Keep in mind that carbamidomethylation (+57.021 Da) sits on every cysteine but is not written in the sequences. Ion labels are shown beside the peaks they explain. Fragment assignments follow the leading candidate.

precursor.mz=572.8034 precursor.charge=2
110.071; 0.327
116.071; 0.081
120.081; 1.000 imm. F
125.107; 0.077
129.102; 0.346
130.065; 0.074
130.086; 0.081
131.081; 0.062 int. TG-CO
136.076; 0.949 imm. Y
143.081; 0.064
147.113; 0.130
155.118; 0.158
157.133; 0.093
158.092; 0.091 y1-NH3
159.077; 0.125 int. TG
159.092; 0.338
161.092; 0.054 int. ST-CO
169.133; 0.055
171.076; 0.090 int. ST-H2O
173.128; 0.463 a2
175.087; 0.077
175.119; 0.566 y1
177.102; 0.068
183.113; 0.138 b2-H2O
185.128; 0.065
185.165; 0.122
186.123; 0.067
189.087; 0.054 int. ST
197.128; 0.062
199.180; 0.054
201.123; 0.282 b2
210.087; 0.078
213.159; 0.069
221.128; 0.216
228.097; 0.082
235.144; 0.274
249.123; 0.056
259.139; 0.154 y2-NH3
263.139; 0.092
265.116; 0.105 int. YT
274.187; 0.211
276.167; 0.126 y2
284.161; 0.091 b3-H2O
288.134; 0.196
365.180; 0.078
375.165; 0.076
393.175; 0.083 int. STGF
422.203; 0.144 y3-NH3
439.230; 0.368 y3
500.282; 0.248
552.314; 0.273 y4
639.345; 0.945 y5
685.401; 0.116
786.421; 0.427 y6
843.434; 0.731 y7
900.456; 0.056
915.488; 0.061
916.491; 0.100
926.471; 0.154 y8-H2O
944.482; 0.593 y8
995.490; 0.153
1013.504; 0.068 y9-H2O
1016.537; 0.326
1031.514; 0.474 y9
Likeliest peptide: LSTGFSIYTR
Confidence: 99%
Modified residues: none
Theoretical neutral mass: 1143.5924 Da
Mass error: -0.2 ppm
Backbone bonds with an ion: 9 of 9
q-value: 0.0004
Measured neutral mass: 1143.592 Da

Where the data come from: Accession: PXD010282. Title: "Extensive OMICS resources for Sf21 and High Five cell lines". The study covers Spodoptera frugiperda and Trichoplusia ni. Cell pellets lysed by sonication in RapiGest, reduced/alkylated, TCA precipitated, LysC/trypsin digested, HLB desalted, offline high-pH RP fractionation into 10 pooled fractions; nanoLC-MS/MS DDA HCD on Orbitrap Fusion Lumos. Recorded for this sample: strain: Sf21; material: cells; extract: tryptic peptides, high pH reversed-phase prefractionated; method: MaxQuant Andromeda peak list, HCD FTMS. Protein cleavage by trypsin. These are deconvoluted peaks, so an ion of higher charge, the precursor included, can appear at its 1+ m/z.